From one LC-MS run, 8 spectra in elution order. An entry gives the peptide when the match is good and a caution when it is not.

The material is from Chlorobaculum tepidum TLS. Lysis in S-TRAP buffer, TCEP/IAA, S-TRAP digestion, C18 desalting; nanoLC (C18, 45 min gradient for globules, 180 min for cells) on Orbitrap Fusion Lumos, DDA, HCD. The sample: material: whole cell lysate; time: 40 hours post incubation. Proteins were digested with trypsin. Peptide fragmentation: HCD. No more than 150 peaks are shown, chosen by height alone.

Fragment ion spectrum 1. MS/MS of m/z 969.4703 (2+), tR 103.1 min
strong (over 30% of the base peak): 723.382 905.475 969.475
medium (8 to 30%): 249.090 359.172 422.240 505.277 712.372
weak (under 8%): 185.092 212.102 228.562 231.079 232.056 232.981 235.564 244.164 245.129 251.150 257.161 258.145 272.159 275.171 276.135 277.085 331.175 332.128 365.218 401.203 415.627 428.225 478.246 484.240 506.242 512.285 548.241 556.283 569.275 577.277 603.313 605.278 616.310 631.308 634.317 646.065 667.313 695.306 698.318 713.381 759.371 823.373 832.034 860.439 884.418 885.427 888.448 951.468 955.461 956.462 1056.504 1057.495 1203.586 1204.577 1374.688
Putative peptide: no reliable match
Precursor neutral mass: 1936.926 Da

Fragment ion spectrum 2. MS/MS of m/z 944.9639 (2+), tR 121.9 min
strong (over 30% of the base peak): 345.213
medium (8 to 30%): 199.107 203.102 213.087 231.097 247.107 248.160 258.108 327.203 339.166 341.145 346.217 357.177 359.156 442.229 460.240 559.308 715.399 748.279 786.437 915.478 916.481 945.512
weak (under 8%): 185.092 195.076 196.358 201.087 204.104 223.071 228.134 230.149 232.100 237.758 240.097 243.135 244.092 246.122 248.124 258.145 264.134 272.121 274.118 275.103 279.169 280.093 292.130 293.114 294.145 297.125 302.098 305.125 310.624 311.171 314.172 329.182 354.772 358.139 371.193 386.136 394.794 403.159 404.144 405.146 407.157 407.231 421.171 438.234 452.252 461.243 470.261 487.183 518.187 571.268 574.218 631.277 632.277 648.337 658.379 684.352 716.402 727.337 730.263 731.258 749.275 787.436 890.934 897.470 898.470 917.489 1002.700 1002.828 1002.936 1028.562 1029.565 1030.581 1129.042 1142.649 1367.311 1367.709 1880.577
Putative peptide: no confident match
Precursor neutral mass: 1887.913 Da

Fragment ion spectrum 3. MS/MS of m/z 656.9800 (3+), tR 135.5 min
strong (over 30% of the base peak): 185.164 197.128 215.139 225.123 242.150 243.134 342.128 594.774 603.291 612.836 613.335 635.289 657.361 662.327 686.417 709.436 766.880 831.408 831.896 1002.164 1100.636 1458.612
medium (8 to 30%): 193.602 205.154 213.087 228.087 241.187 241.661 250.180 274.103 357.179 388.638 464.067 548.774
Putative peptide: none found
Precursor neutral mass: 1967.918 Da

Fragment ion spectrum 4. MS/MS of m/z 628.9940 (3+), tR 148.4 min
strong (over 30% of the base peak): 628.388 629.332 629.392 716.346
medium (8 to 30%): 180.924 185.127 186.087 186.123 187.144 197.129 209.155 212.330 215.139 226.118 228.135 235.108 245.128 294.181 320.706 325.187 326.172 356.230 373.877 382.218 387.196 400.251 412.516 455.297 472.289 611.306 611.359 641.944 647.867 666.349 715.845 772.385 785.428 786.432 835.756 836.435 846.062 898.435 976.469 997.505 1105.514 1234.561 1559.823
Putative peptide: none found
Precursor neutral mass: 1883.960 Da

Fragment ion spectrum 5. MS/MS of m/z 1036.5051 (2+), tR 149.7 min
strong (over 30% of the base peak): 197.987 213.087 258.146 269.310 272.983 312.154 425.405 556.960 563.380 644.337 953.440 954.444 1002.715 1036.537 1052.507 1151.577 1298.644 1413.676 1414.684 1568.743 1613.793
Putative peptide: unknown
Precursor neutral mass: 2070.996 Da

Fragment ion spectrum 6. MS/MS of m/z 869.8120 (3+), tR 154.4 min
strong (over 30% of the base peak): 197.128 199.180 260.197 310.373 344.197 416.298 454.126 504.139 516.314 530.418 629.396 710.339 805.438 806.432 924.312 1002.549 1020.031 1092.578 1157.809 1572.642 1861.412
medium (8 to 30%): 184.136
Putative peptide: no reliable match
Precursor neutral mass: 2606.414 Da

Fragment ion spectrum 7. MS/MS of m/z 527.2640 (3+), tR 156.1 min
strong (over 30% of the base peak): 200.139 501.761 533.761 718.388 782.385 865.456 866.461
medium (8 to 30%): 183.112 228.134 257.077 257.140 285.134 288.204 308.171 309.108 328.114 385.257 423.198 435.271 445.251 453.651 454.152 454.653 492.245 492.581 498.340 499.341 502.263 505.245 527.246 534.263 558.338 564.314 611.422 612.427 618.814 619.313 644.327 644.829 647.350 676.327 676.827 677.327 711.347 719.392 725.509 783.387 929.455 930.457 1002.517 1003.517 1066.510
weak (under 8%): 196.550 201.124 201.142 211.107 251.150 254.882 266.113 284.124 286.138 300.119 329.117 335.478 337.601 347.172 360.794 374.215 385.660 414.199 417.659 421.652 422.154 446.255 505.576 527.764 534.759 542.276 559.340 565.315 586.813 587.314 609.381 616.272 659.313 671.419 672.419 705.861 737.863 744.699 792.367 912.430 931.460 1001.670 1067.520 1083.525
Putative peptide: no confident match
Precursor neutral mass: 1578.770 Da
A peptide near this m/z would explain some peaks: NLDGIHFAM(+15.99)EFLR (3+), giving 228.134 b2, 288.204 y2, 435.271 y3, 564.314 y4, 711.347 y5, 782.385 y6, 929.455 y7, 1066.510 y8

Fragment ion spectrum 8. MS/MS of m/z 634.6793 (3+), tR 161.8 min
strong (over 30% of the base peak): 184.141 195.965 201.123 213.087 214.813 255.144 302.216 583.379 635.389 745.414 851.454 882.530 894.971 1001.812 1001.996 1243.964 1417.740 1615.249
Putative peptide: LSPDLFGKAVEEADVLAK
Match probability: 0.60
Precursor neutral mass: 1901.016 Da
Identified fragments: 894.971 y17++, 201.123 b2, 851.454 y16++, 745.414 y7